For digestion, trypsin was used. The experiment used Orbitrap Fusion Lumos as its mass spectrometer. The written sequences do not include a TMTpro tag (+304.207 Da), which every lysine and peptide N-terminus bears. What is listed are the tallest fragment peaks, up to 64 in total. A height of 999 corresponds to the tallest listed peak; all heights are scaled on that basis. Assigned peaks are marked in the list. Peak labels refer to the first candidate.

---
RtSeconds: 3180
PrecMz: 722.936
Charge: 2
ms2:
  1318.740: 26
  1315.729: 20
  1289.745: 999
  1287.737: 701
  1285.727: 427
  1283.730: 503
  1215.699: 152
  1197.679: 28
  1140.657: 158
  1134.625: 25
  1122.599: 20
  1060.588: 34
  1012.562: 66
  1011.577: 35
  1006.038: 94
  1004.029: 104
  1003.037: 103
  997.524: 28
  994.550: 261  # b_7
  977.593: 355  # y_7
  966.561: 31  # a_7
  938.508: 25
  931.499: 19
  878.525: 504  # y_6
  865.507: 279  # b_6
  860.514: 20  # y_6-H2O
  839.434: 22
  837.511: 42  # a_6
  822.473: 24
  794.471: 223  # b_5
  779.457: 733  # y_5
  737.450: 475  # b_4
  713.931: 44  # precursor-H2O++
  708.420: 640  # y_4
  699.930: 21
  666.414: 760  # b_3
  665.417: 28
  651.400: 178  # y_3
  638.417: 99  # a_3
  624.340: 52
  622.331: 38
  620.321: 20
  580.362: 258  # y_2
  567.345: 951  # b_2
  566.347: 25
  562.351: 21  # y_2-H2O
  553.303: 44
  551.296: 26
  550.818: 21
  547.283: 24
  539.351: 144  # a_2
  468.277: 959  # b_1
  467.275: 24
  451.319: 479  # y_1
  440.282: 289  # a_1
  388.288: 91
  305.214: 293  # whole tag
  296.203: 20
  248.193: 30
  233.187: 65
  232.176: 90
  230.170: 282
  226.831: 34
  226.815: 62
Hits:
1. YVVAGAEK [confident, 99%]
Modified residues: only the fixed ones; Molecular formula: C54[13C]14H111N11[15N]4O18; Intensity explained: 64%; Neutral mass: 1443.857 Da